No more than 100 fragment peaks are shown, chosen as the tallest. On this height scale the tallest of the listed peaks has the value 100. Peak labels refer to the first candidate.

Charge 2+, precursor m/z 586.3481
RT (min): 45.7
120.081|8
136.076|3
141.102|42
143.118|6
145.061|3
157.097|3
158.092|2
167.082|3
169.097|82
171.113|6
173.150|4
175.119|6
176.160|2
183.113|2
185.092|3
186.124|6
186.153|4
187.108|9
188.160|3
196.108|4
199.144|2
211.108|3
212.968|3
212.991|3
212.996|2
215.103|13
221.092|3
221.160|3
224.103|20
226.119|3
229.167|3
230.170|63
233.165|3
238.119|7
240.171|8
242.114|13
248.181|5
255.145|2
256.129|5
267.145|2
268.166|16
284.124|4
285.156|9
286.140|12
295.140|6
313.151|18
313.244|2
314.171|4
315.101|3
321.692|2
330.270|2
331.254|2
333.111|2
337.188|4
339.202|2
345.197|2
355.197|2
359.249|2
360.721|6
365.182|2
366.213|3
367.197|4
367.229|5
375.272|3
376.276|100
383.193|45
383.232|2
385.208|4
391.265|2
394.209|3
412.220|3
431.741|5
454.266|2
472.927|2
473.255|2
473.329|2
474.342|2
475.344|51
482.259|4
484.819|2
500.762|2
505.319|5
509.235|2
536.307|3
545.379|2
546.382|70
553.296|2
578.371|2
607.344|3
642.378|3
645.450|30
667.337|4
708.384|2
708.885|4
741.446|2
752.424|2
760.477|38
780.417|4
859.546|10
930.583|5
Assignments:
| m/z | ion |
|---|---|
| 376.276 | y_1+ |
| 475.344 | y_2+ |
| 546.382 | y_3+ |
| 645.450 | y_4+ |
| 760.477 | y_5+ |
| 859.546 | y_6+ |
| 930.583 | y_7+ |
| 145.061 | b_2+ |
| 242.114 | b_3+ |
| 313.151 | b_4+ |
| 412.220 | b_5+ |
| 359.249 | y_1-NH3+ |
| 505.319 | y_8-H2O++ |
| 224.103 | b_3-H2O+ |
| 295.140 | b_4-H2O+ |
| 394.209 | b_5-H2O+ |
| 509.235 | b_6-H2O+ |
| 285.156 | a_4+ |
| 141.102 | internal-PA-CO |
| 143.118 | internal-AV-CO |
| 157.097 | internal-SP-CO |
| 167.082 | internal-SP-H2O |
| 169.097 | internal-PA |
| 171.113 | internal-AV |
| 185.092 | internal-SP |
| 187.108 | internal-VD-CO |
| 215.103 | internal-VD |
| 238.119 | internal-SPA-H2O |
| 256.129 | internal-SPA |
| 268.166 | internal-PAV |
| 286.140 | internal-AVD |
| 314.171 | internal-VDV |
| 355.197 | internal-SPAV |
| 383.193 | internal-PAVD |
| 385.208 | internal-AVDV |
| 482.259 | internal-PAVDV |
| 553.296 | internal-PAVDVA |
| 230.170 | cleaved tag |
Call: GSPAVDVAVK(tmt), probability 99%
Modified residues: a TMT 6/10/11-plex tag on K10; Precursor mass error: +0.4 ppm; Backbone bonds with an ion: 8 of 9; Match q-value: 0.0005; Taxon: Mus musculus; Measured neutral mass: 1170.682 Da

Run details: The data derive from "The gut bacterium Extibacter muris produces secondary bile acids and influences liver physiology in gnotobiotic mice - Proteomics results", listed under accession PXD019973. Sampled organism(s): Mus musculus. Proteins were cut into peptides with trypsin. The spectra were recorded on Q Exactive HF.